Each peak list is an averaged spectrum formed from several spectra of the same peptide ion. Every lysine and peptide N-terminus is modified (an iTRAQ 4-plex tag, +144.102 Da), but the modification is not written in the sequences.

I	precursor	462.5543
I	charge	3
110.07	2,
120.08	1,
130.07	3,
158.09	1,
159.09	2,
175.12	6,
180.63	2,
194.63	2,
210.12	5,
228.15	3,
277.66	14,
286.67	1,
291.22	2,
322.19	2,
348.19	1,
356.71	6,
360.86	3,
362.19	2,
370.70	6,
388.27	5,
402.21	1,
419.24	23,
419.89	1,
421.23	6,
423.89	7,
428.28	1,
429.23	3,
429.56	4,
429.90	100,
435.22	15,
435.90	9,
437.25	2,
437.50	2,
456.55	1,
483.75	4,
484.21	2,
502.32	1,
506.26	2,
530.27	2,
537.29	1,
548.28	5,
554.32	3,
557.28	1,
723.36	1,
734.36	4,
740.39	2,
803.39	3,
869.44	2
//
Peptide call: RS[Phospho]PSWEPFR (65%) or RSPS[Phospho]WEPFR (35%)
These differ only in where the modification sits.
Peak identities for the leading candidate: F immonium 120.08 | y1-NH3 158.09 | W immonium 159.09 | y1 175.12 | y3++ 210.12 | b4-H3PO4++ 277.66 | y2 322.19 | b5-H3PO4++ 370.70 | y3-NH3 402.21 | y3 419.24 | prec-H3PO4+++ 429.90 | b6-H3PO4++ 435.22 | prec-H2O+++ 456.55 | b7-H3PO4++ 483.75 | b6++ 484.21 | y4-H2O 530.27 | y4 548.28 | b4-H3PO4 554.32 | b8-H3PO4++ 557.28 | y5 734.36 | b5-H3PO4 740.39 | y6-H2O 803.39 | b6-H3PO4 869.44

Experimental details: The biological source of the sample is Mus musculus. Ions fragmented via HCD.